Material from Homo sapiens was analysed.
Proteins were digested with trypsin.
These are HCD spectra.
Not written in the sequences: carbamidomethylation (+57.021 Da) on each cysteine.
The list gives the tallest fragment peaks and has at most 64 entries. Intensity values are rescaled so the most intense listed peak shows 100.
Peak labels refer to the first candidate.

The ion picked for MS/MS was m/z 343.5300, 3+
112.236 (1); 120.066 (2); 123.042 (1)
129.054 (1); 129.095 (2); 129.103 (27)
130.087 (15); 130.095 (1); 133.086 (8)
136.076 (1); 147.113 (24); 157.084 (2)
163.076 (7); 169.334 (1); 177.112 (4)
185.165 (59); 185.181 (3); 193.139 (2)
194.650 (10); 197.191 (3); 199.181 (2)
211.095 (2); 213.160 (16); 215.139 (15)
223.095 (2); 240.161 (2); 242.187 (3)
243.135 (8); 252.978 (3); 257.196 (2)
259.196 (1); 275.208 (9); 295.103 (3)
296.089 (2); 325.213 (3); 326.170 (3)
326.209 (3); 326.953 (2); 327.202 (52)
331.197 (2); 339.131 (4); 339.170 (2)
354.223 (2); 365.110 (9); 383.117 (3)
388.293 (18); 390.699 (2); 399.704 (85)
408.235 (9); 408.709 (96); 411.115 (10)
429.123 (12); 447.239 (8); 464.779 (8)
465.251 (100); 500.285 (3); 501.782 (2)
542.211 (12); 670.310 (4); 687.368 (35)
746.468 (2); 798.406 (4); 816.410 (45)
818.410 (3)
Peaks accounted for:
y1-H2O: 129.103
y1-NH3: 130.087
y1: 147.113
y3++: 194.650
y2-H2O: 257.196
y2: 275.208
y3: 388.293
Candidate: (ac)-GLEQGNLKK - fairly confident
PTMs: acetylation on the N-terminus
Theoretical neutral mass: 1027.5662 Da
Precursor mass error: +1.9 ppm
Backbone bonds with an ion: 3 of 8
Precursor neutral mass: 1027.568 Da